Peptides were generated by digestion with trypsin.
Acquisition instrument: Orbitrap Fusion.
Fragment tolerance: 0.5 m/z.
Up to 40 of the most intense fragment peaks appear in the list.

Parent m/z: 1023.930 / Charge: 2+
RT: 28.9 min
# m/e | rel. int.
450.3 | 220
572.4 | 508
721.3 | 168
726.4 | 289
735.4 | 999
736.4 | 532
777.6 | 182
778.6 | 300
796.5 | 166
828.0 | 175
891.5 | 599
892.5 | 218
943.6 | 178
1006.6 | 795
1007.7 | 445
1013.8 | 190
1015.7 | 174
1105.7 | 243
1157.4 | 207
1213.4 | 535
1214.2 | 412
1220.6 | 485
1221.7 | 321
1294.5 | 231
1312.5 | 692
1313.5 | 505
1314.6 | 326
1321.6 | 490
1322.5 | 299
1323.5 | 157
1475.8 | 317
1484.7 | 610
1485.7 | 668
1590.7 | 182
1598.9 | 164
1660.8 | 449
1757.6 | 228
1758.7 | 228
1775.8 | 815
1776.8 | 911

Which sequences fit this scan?
C[+57.0215]C[+57.0215]EIYTDVDGVYNADPR - 99%

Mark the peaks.
450.3 → b3
572.4 → y5
726.4 → b5
735.4 → y6
736.4 → y6 M+1
891.5 → y8
892.5 → y8 M+1
1006.6 → y9
1007.7 → y9 M+1
1105.7 → y10
1213.4 → b10
1214.2 → b10 M+1
1220.6 → y11
1221.7 → y11 M+1
1294.5 → b11-H2O
1312.5 → b11
1313.5 → b11 M+1
1321.6 → y12
1322.5 → y12 M+1
1475.8 → b12
1484.7 → y13
1485.7 → y13 M+1
1660.8 → b14
1757.6 → b15-H2O
1775.8 → b15
1776.8 → b15 M+1